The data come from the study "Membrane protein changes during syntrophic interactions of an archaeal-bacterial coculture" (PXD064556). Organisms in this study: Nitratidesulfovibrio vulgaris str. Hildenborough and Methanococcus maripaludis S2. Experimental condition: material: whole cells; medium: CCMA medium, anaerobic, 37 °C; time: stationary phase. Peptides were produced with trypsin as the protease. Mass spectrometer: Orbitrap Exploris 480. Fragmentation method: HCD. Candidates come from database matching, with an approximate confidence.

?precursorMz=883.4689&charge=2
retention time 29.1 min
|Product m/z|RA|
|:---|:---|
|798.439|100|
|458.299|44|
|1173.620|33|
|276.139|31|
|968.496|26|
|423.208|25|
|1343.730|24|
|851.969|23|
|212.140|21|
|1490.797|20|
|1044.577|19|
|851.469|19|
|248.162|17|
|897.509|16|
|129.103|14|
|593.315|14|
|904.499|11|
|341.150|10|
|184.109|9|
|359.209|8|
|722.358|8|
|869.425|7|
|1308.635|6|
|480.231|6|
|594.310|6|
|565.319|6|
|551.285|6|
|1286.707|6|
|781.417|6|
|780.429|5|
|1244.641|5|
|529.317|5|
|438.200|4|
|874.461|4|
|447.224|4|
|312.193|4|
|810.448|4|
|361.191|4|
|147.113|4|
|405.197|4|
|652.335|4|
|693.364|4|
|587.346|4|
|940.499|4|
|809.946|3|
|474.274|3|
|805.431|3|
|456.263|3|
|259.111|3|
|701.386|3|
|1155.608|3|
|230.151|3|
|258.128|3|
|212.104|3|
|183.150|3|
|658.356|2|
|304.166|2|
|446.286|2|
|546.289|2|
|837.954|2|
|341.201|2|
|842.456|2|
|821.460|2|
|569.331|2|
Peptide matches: {"M(ox)KFGIEFVPNEPITK": "99%"}
Mods: oxidation on M1
Formula: C82H128N18O23S
Theoretical neutral mass: 1764.9120 Da
Precursor error: +6.3 ppm
Backbone bonds with an ion: 13 of 14
From protein: 5,10-methylenetetrahydromethanopterin reductase (mer, Q6M159)
Protein positions: 1-15
Organism: Methanococcus maripaludis
Observed mass: 1764.923 Da
Residues the ladder does not order: P12-I13
Fragment annotation: 147.11 y1 | 248.16 y2 | 458.30 y4 | 587.35 y5 | 701.39 y6 | 798.44 y7 | 897.51 y8 | 1044.58 y9 | 1173.62 y10 | 1286.71 y11 | 1343.73 y12 | 1490.80 y13 | 809.95 y14 2+ | 276.14 b2 | 423.21 b3 | 480.23 b4 | 593.32 b5 | 722.36 b6 | 869.43 b7 | 968.50 b8 | 1308.64 b11 | 129.10 y1-H2O | 230.15 y2-H2O | 569.33 y5-H2O | 780.43 y7-H2O | 781.42 y7-NH3 | 1155.61 y10-H2O | 212.14 b2-CH4SO | 258.13 b2-H2O | 259.11 b2-NH3 | 359.21 b3-CH4SO | 405.20 b3-H2O | 529.32 b5-CH4SO | 658.36 b6-CH4SO | 805.43 b7-CH4SO | 904.50 b8-CH4SO | 1244.64 b11-CH4SO | 565.32 a5 | 940.50 a8 | 851.47 parent-CH4SO 2+ | 874.46 parent-H2O 2+ | 184.11 internal PN-CO | 212.10 internal PN | 312.19 internal PIT | 341.15 internal PNE | 438.20 internal PNEP | 447.22 internal FGIE | 551.29 internal PNEPI | 652.34 internal PNEPIT | 810.45 y14 2+ isotope | 851.97 parent-CH4SO 2+ isotope